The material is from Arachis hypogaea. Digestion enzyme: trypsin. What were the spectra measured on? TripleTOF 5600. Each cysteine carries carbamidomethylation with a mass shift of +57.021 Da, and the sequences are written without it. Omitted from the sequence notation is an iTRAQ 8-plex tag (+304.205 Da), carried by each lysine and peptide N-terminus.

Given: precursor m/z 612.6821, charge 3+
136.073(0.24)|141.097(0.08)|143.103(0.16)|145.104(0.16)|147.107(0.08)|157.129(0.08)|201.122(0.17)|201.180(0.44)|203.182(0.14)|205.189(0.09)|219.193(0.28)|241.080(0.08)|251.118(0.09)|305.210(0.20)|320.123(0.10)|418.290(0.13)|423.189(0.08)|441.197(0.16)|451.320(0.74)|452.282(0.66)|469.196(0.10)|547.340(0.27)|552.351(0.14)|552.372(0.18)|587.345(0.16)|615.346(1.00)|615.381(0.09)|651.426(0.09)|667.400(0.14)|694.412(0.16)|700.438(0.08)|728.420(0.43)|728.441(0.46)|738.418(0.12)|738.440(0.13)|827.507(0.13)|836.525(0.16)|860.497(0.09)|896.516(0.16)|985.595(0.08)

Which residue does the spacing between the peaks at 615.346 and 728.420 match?
The interval measures 113.074 and matches leucine or isoleucine (L/I), residue mass 113.084.

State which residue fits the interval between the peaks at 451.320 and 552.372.
A gap of 101.052 fits threonine (T), residue mass 101.048.

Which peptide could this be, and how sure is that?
{"FYIVSALADTK": "firm, 99%"}

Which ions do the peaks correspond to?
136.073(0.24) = Y immonium|141.097(0.08) = ?|143.103(0.16) = ?|145.104(0.16) = ?|147.107(0.08) = ?|157.129(0.08) = ?|201.122(0.17) = ?|201.180(0.44) = ?|203.182(0.14) = ?|205.189(0.09) = ?|219.193(0.28) = ?|241.080(0.08) = ?|251.118(0.09) = ?|305.210(0.20) = ?|320.123(0.10) = ?|418.290(0.13) = ?|423.189(0.08) = ?|441.197(0.16) = ?|451.320(0.74) = y1|452.282(0.66) = b1|469.196(0.10) = ?|547.340(0.27) = ?|552.351(0.14) = ?|552.372(0.18) = y2|587.345(0.16) = a2|615.346(1.00) = b2|615.381(0.09) = ?|651.426(0.09) = ?|667.400(0.14) = y3|694.412(0.16) = ?|700.438(0.08) = a3|728.420(0.43) = b3|728.441(0.46) = ?|738.418(0.12) = ?|738.440(0.13) = y4|827.507(0.13) = b4|836.525(0.16) = ?|860.497(0.09) = ?|896.516(0.16) = b5-H2O|985.595(0.08) = ?

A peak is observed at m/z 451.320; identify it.
m/z 451.320 is identified as y1, representing the last residue (K), charge 1+.

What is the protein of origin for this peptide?
YbaK/aminoacyl-tRNA synthetase-associated domain-containing protein (Ahy_A07g033654, A0A445C9R6), residues 136 to 146; number of other genes with the same peptide: 4.